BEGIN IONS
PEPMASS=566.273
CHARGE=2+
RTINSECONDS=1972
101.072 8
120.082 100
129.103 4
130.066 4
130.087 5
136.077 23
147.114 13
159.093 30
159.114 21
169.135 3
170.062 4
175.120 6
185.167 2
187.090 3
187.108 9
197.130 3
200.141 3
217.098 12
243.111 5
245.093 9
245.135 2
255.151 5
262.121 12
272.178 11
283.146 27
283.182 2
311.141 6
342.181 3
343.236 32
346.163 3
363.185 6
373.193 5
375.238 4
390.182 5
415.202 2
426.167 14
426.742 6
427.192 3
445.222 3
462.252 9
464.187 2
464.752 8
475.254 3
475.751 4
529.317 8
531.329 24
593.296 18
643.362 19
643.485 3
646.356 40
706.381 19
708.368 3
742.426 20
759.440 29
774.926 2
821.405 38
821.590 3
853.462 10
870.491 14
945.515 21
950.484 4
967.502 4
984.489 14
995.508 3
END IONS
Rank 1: FYDLMVGMR (confidence 0.99)
Share of listed intensity explained: 36% | Cleavages seen: 6 of 8 | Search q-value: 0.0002 | Protein: Ribonucleoside-diphosphate reductase (C3Y92_19175, A0A4P6HQG1) | Neutral mass: 1130.531 Da | Order taken from the database: F1-Y2, G7-M8
Identified fragments:
- 120.082: immonium F
- 136.077: immonium Y
- 175.120: y1
- 283.146: a2
- 311.141: b2
- 346.163: y3-NH3
- 363.185: y3
- 426.167: b3
- 445.222: y4-NH3
- 462.252: y4
- 593.296: y5
- 706.381: y6
- 821.405: y7

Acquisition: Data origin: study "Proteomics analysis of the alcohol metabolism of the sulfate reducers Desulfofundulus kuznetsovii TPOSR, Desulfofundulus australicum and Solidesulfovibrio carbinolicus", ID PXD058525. Recorded for this sample: material: cells; genotype: wild type; treatment: electron donor: ethanol; dose: 20 mM; medium: sulfate basal medium with cobalt and vitamin B12; time: mid-exponential phase. The proteins were cleaved with trypsin. Instrument: Orbitrap Exploris 480; fragmentation: HCD.